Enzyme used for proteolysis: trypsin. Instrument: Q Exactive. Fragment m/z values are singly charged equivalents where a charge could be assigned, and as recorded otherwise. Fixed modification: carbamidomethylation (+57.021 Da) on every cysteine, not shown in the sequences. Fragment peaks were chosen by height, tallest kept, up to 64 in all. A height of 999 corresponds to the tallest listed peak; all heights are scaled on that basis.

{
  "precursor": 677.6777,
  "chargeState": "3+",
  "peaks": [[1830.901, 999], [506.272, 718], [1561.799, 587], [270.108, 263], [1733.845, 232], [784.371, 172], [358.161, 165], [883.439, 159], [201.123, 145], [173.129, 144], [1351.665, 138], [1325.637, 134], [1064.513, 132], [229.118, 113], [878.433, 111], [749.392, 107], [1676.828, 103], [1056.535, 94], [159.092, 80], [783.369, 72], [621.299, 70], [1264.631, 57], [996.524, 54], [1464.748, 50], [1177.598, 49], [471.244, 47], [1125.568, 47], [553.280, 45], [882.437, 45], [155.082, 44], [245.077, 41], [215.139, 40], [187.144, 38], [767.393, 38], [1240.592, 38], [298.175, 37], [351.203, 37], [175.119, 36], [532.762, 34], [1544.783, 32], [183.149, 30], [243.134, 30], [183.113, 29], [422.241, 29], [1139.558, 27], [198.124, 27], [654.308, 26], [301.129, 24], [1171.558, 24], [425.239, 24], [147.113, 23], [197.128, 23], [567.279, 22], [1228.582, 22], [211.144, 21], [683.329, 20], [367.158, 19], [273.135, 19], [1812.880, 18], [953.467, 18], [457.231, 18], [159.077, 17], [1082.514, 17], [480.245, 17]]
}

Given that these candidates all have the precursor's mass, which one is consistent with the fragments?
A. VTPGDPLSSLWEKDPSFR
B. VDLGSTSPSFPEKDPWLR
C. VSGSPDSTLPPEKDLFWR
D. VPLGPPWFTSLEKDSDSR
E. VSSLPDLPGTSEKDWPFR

Answer A: VTPGDPLSSLWEKDPSFR. b and y ions matched in the spectrum: 19 for A, 1 for B, 1 for C, 3 for D and 3 for E.

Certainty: 0.99
Ions assigned:
- 155.08: internal PG
- 159.09: immonium W
- 173.13: a2
- 175.12: y1
- 183.11: b2-H2O
- 183.15: internal PL-CO
- 201.12: b2
- 211.14: internal PL
- 270.11: internal PGD
- 298.18: b3
- 367.16: internal PGDP
- 480.25: internal PGDPL
- 506.27: y4
- 532.76: y8^2+
- 567.28: b6
- 621.30: y5
- 749.39: y6
- 767.39: b8
- 878.43: y7
- 1064.51: y8
- 1177.60: y9
- 1264.63: y10
- 1351.67: y11
- 1464.75: y12
- 1544.78: y13-NH3
- 1561.80: y13
- 1676.83: y14
- 1733.85: y15
- 1812.88: y16-H2O
- 1830.90: y16